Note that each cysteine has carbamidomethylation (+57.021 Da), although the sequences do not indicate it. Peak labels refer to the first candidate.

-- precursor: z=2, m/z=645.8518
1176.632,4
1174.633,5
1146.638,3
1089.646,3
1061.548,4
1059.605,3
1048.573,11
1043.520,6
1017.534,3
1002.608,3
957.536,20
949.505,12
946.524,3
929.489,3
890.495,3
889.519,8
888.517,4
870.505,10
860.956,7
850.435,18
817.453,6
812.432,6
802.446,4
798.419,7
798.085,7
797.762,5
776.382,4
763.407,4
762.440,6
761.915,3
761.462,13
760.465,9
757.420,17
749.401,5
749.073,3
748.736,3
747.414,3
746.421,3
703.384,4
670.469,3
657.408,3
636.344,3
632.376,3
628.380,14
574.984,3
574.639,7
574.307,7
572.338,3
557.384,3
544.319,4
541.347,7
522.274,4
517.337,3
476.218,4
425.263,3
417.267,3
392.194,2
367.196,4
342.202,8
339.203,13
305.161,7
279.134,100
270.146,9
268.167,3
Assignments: y5 517.337; y7 +MD 763.407; y8 +S 850.435; y9 +V 949.505; y10 +V 1048.573; b3 +LEV 342.202
Proposed peptide: LEVVSMDGSLLK - very likely, 90%
Chemical formula: C56H99N13O19S; Taxon: Myxococcus xanthus; Observed mass: 1289.689 Da

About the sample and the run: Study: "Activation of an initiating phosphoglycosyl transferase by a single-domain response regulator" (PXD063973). Taxon: Myxococcus xanthus DK 1622. Experimental condition: strain: DK1622 background; material: cells. Digestion of the proteins employed trypsin. Fragmentation by HCD; spectra measured on Orbitrap Exploris 480.